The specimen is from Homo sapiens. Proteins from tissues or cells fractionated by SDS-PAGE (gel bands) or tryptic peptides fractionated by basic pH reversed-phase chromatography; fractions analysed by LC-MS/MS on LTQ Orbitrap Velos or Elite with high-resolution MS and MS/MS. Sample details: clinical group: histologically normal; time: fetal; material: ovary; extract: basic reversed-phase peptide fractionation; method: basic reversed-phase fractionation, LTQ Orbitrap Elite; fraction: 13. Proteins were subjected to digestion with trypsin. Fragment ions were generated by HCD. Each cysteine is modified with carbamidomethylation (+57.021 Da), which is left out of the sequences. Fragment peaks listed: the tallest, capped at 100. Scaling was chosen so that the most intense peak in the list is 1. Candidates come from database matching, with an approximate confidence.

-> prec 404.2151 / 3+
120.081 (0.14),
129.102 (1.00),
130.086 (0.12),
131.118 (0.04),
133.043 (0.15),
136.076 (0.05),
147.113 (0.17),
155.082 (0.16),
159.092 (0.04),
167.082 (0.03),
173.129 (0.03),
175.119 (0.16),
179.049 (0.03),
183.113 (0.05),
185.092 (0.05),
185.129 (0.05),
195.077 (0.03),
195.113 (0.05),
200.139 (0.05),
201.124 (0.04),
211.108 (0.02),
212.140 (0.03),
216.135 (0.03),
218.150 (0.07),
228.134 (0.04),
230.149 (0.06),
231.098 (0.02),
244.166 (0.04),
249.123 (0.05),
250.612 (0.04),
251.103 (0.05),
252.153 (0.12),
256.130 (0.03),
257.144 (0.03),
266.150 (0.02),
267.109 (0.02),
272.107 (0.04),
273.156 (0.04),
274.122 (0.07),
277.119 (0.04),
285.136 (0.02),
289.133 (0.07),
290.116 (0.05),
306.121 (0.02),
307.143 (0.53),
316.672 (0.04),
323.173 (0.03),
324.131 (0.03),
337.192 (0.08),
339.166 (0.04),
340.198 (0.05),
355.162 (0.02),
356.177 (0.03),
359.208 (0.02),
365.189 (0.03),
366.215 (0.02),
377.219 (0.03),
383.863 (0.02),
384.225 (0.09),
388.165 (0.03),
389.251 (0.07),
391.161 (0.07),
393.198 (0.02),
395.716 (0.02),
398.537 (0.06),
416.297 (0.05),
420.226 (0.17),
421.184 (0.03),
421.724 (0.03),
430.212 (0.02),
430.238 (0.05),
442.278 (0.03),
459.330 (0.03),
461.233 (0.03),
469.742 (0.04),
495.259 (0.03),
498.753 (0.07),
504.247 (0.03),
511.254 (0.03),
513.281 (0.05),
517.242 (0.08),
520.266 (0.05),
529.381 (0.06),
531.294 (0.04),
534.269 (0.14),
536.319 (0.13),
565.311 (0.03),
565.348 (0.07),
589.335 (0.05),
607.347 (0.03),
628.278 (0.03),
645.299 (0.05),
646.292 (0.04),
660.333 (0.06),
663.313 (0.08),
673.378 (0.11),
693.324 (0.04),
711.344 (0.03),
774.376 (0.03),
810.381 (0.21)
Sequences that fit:
#1 [Carbamyl]-KTKFENLCK 0.99
Mods: carbamylation on the N-terminus
Calculated mass: 1209.6176 Da
Error: +4.8 ppm
Neutral mass: 1209.623 Da
Peak labels: 120.08 (immonium F); 129.10 (y1-18); 130.09 (y1-17); 133.04 (immonium C(cam)); 147.11 (y1); 256.13 (b2-17); 266.15 (b4-17^2+); 273.16 (b2); 289.13 (y2-18); 290.12 (y2-17); 307.14 (y2); 359.21 (int(TKF-18)); 377.22 (int(TKF)); 384.23 (b3-17); 388.17 (int(NLC)); 391.16 (int(FEN)); 398.54 (parent-17^3+); 420.23 (y3); 461.23 (y7-17^2+); 469.74 (y7^2+); 504.25 (int(FENL)); 517.24 (y4-17); 520.27 (y8^2+); 531.29 (b4-17); 534.27 (y4); 645.30 (y5-18); 646.29 (y5-17); 660.33 (b5-17); 663.31 (y5); 774.38 (b6-17); 810.38 (y6)